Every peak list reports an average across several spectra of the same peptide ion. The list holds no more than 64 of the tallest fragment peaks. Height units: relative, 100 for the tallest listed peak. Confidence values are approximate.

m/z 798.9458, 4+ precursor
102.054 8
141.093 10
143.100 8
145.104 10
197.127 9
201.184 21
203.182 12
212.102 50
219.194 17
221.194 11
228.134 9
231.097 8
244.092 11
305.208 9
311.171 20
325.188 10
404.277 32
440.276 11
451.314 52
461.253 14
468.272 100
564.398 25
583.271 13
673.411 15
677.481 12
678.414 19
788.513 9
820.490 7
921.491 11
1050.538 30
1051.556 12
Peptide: [+304.2054]-YPLNEELLTEAPNVNESAVQLIK[+304.2054] [90%]
Modified residues: an iTRAQ 8-plex tag on the N-terminus and an iTRAQ 8-plex tag on K23 | Formula: C129[13C]14H234N34[15N]2O45 | From protein: Assimilatory sulfite reductase (ferredoxin), chloroplastic (SIR, Q9LZ66) | Residues: 89-111 | Taxon: Arabidopsis thaliana
Peak assignments: imm. E at 102.054 | internal PN at 212.102 | internal LN at 228.134 | internal TE at 231.097 | internal NE at 244.092 | tag ion at 305.208 | internal PNV at 311.171 | internal PLN at 325.188 | a1 at 440.276 | y1 at 451.314 | b1 at 468.272 | y2 at 564.398 | internal PLNEE at 583.271 | y3 at 677.481 | y4-NH3 at 788.513 | b5 at 921.491 | b6 at 1050.538 | b6 isotope at 1051.556

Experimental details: The specimen is from Arabidopsis thaliana. Fragmentation was done with HCD.